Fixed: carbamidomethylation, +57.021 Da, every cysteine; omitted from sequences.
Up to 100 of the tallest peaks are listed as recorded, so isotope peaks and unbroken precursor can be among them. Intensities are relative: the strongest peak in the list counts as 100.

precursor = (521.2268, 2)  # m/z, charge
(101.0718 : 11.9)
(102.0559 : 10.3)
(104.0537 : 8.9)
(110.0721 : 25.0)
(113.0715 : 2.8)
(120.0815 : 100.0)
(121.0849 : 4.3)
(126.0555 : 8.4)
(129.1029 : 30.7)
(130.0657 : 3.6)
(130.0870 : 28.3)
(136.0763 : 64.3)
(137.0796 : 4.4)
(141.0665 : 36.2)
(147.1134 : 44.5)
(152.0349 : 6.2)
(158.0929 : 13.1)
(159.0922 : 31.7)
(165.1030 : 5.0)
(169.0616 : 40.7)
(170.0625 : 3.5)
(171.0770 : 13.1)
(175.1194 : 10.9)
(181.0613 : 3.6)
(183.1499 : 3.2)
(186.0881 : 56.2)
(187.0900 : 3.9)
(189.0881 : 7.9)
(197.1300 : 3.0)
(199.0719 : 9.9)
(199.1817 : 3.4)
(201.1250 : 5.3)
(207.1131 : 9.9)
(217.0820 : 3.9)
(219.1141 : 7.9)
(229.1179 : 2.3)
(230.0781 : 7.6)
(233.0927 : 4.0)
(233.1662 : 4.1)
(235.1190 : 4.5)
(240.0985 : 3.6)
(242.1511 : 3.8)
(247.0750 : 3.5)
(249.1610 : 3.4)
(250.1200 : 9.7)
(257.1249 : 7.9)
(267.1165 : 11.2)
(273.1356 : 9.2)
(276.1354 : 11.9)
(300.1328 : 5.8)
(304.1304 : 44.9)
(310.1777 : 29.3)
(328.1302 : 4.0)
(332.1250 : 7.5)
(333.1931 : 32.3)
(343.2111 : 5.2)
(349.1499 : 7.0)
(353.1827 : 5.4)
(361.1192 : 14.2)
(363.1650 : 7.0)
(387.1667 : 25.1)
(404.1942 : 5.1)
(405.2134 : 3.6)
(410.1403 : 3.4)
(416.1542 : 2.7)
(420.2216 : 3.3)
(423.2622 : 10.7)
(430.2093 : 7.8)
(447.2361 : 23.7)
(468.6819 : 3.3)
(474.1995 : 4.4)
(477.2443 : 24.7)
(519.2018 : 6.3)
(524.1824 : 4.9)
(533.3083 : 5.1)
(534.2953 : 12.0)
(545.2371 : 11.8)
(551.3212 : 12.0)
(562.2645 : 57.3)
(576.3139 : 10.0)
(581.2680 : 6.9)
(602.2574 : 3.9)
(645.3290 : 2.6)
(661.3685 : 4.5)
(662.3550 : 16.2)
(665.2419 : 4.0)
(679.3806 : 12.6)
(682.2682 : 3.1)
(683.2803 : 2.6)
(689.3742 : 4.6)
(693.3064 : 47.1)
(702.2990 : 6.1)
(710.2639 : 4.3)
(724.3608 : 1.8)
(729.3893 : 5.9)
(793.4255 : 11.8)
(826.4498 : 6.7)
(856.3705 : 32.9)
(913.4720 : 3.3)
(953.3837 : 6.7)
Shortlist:
  ANYMDNWK 0.99
Mods: none; Formula: C46H64N12O14S; Calculated monoisotopic mass: 1040.4386 Da; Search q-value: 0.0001; Source protein: Nucleoporin SEH1 (SEH1L, Q96EE3); Position in protein: 307-314; Organism: Homo sapiens; Observed mass: 1040.439 Da
Peak annotations: 104.05 immonium M, 129.10 y1-H2O, 130.09 y1-NH3, 136.08 immonium Y, 137.08 immonium Y+i, 147.11 y1, 158.09 a2, 159.09 immonium W, 169.06 b2-NH3, 186.09 b2, 187.09 b2+i, 230.08 internal DN, 247.08 internal MD, 332.13 b3-NH3, 333.19 y2, 349.15 b3, 361.12 internal MDN, 410.14 internal YMD, 430.21 y3-NH3, 447.24 y3, 524.18 internal NYMD, 545.24 y4-NH3, 562.26 y4, 693.31 y5, 856.37 y6, 953.38 y7-NH3

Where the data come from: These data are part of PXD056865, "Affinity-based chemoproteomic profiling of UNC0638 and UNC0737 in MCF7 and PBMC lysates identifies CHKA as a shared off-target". The sample material stems from Homo sapiens. Conditions of this sample: strain: MCF7; material: whole cell lysate; extract: affinity pull-down on immobilised UNC0965 (biotinylated UNC0638). The digestion used trypsin. Note that the instrument was Q Exactive. Fragments with a clear isotope pattern were recalculated as singly charged ions.